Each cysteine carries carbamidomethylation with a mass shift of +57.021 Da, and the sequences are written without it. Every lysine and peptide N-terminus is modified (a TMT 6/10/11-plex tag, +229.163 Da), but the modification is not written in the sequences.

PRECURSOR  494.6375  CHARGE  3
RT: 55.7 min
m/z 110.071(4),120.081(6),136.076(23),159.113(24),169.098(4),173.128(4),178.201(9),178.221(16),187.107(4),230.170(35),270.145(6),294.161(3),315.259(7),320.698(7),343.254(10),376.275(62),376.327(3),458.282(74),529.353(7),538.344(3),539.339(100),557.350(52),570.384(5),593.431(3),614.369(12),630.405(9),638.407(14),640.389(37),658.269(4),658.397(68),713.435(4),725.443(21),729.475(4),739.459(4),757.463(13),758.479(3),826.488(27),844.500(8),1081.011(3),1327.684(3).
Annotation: y1 = 376.275 | y2 = 539.339 | y3 = 638.407 | y4 = 725.443 | b1 = 343.254 | b2 = 458.282 | b3 = 557.350 | b4 = 658.397 | b5 = 757.463 | b6 = 844.500 | b4-H2O = 640.389 | b5-H2O = 739.459 | b6-H2O = 826.488 | a1 = 315.259 | a3 = 529.353 | a4 = 630.405 | a5 = 729.475 | internal VS-CO = 159.113 | internal VS-H2O = 169.098 | internal VS = 187.107 | immonium Y = 136.076 | cleaved tag = 230.170
Assignment: IDVTVSVYK
Confidence: confident, 99%
Monoisotopic mass: 1480.8907 Da | Mass error: -0.0 ppm | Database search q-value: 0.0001 | From protein: Myomesin 2 (Myom2, Q14BI5) | Position in protein: 1429-1437

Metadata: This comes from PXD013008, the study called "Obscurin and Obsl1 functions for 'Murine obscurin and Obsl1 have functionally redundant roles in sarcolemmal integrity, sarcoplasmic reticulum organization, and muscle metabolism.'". Species sampled: Mus musculus. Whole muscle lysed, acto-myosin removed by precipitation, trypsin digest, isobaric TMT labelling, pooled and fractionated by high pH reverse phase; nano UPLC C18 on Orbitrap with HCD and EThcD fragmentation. Sample details: run type: fraction series; material: tibialis anterior muscle. Proteolysis was carried out with trypsin. Run on LTQ Orbitrap Elite, fragmented with HCD.